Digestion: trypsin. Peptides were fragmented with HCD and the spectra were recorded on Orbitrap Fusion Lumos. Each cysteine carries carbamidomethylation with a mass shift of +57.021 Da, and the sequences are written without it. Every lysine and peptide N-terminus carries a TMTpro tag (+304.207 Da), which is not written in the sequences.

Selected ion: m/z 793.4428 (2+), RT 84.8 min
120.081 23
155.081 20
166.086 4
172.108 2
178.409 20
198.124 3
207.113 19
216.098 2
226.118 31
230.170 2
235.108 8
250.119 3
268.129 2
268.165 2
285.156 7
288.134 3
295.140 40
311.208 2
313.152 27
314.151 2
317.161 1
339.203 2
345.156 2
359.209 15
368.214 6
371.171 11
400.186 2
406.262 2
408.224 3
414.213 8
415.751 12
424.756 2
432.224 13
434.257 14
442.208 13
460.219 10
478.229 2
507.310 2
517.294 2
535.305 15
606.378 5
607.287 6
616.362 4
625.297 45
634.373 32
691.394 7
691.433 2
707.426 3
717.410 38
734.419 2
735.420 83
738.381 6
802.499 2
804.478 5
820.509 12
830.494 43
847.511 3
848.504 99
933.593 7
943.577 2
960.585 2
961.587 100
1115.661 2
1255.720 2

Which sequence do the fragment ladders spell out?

The 2+ precursor ion, m/z 793.4428, has neutral mass 1584.871 Da.

Here is the y series, read from the C-terminus and starting from water plus a proton (19.018):
y1 166.086: +147.068 = F
y2 313.152: +147.066 = F
y3 400.186: +87.034 = S
y? 625.297: +225.111 = possibly P + Q (order not shown)
y? 738.381: +113.084 = L/I
Taking the last y ion from MH+ leaves 847.50 = residues left unassigned

The b series is read from the N-terminus and starts from a proton (1.007):
b1 434.257: +433.250 = E with the terminal +304.21
b2 535.305: +101.048 = T
b3 634.373: +99.068 = V
b4 735.420: +101.047 = T
b5 848.504: +113.084 = L/I
b6 961.587: +113.083 = L/I
b8 1115.661: +154.074 = possibly G + P (order not shown)

From b 1115.661, y 400.186 and the neutral mass: 71.04 = A

Partial sequence: ETVTLL[154.074]ASFF. Leu and Ile weigh the same, so both are written L.

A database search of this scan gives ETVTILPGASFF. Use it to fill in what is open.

154.074 = PG (calculated 154.074)
Calculated mass 1584.872 Da; observed 1584.871 Da.

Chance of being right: 99%
Assignments: imm. F at 120.081, PG internal at 155.081, y_1 at 166.086, SF-CO internal at 207.113, GAS internal at 216.098, PGA internal at 226.118, SF internal at 235.108, LPG internal at 268.165, y_2 at 313.152, LPGA internal at 339.203, y_3 at 400.186, a_1 at 406.262, b_1 at 434.257, PGASF internal at 460.219, a_2 at 507.310, b_2-H2O at 517.294, b_2 at 535.305, a_3 at 606.378, y_6-H2O at 607.287, b_3-H2O at 616.362, y_6 at 625.297, b_3 at 634.373, a_4 at 707.426, b_4-H2O at 717.410, b_4 at 735.420, y_7 at 738.381, a_5 at 820.509, b_5-H2O at 830.494, b_5 at 848.504, a_6 at 933.593, b_6-H2O at 943.577, b_6 at 961.587, b_8 at 1115.661, b_10-H2O at 1255.720